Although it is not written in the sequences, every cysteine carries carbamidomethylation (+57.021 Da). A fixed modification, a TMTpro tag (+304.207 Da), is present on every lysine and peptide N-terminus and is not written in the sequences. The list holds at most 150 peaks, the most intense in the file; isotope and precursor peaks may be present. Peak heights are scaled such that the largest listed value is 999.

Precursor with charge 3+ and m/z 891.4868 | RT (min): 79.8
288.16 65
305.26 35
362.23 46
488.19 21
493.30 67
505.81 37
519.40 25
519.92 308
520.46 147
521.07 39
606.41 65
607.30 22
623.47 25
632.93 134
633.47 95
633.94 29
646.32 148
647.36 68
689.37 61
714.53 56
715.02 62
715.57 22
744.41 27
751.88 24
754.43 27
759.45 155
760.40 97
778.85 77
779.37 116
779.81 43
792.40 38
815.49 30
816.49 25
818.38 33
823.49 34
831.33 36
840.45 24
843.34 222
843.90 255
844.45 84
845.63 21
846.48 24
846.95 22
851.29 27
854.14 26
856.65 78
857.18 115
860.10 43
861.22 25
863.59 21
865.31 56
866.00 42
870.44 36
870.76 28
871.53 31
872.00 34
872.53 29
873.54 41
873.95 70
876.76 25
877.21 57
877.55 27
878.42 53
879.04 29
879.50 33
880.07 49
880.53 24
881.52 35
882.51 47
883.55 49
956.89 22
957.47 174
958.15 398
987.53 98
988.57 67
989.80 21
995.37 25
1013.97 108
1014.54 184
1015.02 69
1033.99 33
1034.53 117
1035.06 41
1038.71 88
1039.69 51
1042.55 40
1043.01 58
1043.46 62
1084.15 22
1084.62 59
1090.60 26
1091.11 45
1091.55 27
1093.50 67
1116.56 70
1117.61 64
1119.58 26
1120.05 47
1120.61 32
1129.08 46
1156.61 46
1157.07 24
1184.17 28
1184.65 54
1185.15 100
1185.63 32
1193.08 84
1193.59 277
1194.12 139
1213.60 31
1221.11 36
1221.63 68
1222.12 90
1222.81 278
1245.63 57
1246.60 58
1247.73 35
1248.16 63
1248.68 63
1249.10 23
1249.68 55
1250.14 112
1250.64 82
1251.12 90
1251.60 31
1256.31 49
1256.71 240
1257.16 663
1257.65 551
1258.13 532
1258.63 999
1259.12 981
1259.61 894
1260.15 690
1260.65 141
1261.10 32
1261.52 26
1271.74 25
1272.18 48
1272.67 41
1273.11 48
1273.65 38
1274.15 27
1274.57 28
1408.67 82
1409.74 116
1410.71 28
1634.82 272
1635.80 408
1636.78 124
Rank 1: GMLKPEYEEVELGTAEIR
Chance of being right: 99%
Not ruled out: -
Elemental formula: C106[13C]14H196N24[15N]4O37S; Calculated monoisotopic mass: 2671.4388 Da; Mass error: -0.1 ppm; Intensity explained: 22%; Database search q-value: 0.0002; Organism: Streptomyces formicae
Assignments: y2 at 288.16; b1 at 362.23; y4 at 488.19; b2 at 493.30; b4²⁺ at 519.92; b3 at 606.41; b3+i at 607.30; b6²⁺ at 632.93; y6 at 646.32; y6+i at 647.36; y7 at 759.45; y7+i at 760.40; b8²⁺ at 779.37; b9²⁺ at 843.90; b11²⁺ at 957.47; y9 at 987.53; y9+i at 988.57; b12²⁺ at 1014.54; y15²⁺ at 1034.53; b4 at 1038.71; b4+i at 1039.69; y10 at 1116.56; b16²⁺ at 1193.59; y11 at 1245.63; b17²⁺ at 1250.14; y12 at 1408.67; b7-H2O at 1409.74; y14 at 1634.82

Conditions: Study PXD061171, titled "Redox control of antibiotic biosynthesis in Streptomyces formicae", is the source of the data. Taxon: Streptomyces formicae. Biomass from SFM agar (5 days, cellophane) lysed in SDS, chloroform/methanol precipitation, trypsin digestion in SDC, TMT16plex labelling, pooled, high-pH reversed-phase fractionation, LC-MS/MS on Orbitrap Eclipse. The proteins underwent trypsin digestion. Setup: Orbitrap Eclipse, CID. The fragment scans are low resolution (about ±0.5 m/z).